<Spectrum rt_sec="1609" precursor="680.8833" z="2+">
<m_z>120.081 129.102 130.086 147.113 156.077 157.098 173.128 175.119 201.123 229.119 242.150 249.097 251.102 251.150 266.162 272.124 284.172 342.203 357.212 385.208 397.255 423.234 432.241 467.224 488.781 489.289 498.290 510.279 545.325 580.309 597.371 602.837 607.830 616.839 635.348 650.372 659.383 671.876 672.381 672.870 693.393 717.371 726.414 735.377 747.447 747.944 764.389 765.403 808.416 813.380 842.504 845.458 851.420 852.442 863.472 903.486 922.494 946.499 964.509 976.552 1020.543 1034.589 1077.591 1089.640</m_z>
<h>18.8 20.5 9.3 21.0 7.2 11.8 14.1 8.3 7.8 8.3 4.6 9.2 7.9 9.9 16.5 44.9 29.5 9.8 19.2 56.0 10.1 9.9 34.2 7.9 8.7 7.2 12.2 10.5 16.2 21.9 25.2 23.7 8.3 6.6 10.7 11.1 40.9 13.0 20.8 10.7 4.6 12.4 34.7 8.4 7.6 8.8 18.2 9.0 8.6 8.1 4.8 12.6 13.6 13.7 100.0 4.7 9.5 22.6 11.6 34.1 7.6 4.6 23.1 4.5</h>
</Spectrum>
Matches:
1) [Carbamyl]-LDLIHESILHK [0.99]
PTMs: carbamylation on the N-terminus | Elemental formula: C61H101N17O18 | Mass error: +0.7 ppm | Bonds covered: 10 of 10 | From protein: Eukaryotic translation initiation factor 4 gamma 2 (EIF4G2, P78344) | Species: Homo sapiens | Neutral mass: 1359.752 Da | Order taken from the database: none
Peak identities: 147.11 is y1, 284.17 is y2, 397.26 is y3, 597.37 is y5, 726.41 is y6, 863.47 is y7, 432.24 is y7(2+), 976.55 is y8, 488.78 is y8(2+), 1089.64 is y9, 545.33 is y9(2+), 602.84 is y10(2+), 157.10 is b1, 272.12 is b2, 385.21 is b3, 498.29 is b4, 635.35 is b5, 764.39 is b6, 851.42 is b7, 964.51 is b8, 1077.59 is b9, 607.83 is b10(2+), 130.09 is y1-17, 266.16 is y2-18, 845.46 is y7-18, 423.23 is y7-18(2+), 946.50 is b8-18, 129.10 is a1, 357.21 is a3, 671.88 is parent-18(2+), 173.13 is internal-SI-28, 201.12 is internal-SI, 229.12 is internal-DL, 251.15 is internal-IH, 342.20 is internal-DLI, 467.22 is internal-IHES, 672.38 is parent-18(2+) isotope

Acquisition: The biological material was derived from Homo sapiens. The sample: run type: fraction series; strain: HEK293; material: cells; fraction: 12. Proteolysis was carried out with trypsin. Ions fragmented via HCD.